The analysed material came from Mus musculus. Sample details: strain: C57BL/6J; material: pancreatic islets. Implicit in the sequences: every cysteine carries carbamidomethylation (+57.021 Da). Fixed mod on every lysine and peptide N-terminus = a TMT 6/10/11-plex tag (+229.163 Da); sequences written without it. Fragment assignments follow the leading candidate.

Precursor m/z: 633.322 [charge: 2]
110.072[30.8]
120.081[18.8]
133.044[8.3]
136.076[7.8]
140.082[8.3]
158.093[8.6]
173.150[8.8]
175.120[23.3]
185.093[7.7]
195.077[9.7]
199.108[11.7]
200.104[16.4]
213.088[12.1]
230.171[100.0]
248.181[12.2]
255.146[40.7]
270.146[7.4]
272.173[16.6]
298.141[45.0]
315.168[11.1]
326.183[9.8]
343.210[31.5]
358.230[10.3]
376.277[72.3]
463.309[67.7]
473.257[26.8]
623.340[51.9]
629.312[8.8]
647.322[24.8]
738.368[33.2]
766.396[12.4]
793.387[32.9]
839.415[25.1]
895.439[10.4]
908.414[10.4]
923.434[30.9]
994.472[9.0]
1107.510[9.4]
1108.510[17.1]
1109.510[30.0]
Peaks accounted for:
ion	m/z
F immonium	120.08
y_1-NH3	158.09
y_1	175.12
whole tag	230.17
y_2-NH3	255.15
y_2	272.17
int EAP	298.14
y_3-NH3	326.18
y_3	343.21
b_1	358.23
b_2	473.26
b_4-H2O	629.31
b_4	647.32
y_7	793.39
a_6	895.44
y_8	908.41
b_6	923.43
b_7	994.47
First choice: QN(deam)SSFEAPR - 0.99
PTMs: deamidation on N2; Calculated monoisotopic mass: 1264.6251 Da; Explained intensity: 49%; Bond coverage: 6 of 8; Source protein: CD83 antigen (Cd83, O88324); Protein positions: 69-77; Taxon: Mus musculus; Neutral mass: 1264.629 Da; Stretches of unproven order: F5-E6